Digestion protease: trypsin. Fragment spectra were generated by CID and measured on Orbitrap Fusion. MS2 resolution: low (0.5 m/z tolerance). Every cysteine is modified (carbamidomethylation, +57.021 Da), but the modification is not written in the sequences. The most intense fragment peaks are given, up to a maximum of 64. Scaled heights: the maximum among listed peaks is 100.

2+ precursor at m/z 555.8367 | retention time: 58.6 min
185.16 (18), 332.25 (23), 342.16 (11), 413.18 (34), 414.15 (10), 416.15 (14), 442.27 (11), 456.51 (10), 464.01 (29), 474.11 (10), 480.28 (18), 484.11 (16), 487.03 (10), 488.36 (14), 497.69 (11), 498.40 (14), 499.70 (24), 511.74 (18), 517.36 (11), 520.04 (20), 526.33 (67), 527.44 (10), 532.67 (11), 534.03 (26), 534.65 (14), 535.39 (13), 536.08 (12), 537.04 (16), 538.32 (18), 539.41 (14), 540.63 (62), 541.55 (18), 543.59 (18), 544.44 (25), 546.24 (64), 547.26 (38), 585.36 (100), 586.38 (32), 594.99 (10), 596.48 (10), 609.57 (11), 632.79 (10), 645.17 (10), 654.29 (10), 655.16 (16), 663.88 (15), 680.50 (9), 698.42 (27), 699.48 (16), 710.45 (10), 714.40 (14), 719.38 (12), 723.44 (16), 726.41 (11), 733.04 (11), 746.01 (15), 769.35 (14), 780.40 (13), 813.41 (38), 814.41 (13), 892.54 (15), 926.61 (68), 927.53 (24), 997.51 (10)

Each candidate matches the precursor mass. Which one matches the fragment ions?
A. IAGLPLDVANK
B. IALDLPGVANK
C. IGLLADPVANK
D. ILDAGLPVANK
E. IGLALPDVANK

IALDLPGVANK, choice B. The b and y ions that match come to 8 for A, 13 for B, 6 for C, 9 for D and 6 for E.

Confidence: very high
Annotation: 185.16 is b2 | 332.25 is y3 | 413.18 is b4 | 414.15 is b4 isotope | 464.01 is y9^2 | 488.36 is y5 | 526.33 is b5 | 527.44 is b5 isotope | 585.36 is y6 | 586.38 is y6 isotope | 680.50 is b7 | 698.42 is y7 | 699.48 is y7 isotope | 813.41 is y8 | 814.41 is y8 isotope | 926.61 is y9 | 927.53 is y9 isotope | 997.51 is y10